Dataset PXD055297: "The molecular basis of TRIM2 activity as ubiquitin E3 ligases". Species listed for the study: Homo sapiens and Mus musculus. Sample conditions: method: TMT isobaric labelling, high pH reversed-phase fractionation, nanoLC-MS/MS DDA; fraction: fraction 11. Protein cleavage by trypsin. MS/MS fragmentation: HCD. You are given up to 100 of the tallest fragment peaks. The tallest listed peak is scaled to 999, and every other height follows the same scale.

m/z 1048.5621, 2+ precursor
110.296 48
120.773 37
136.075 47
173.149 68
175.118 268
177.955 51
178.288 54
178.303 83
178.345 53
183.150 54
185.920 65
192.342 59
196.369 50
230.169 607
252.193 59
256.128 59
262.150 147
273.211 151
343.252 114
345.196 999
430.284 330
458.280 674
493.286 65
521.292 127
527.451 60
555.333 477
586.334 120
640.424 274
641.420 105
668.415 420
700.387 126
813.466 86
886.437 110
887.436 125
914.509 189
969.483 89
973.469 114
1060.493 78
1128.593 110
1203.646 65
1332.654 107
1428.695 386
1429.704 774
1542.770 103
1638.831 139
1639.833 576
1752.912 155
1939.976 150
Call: (tmt)-DLPIPGTISSPGGGNLESR
Confidence: 0.99
PTMs: a TMT 6/10/11-plex tag on the N-terminus
Elemental formula: C87[13C]4H151N24[15N]O31
Calculated mass: 2095.1112 Da
Cleavages seen: 9 of 18
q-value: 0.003
Observed mass: 2095.110 Da
Residues whose order the peaks leave open: P5-I8, P11-E17
Annotation:
b1 345.196
b2 458.280
cleaved tag 230.169
b3 555.333
b4 668.415
y15 1428.695
a2 430.284
a4 640.424
y1 175.118
y2 262.150
y17 1638.831
y9+i 887.436
y10 973.469
y9 886.437
y11 1060.493
int. PGT 256.128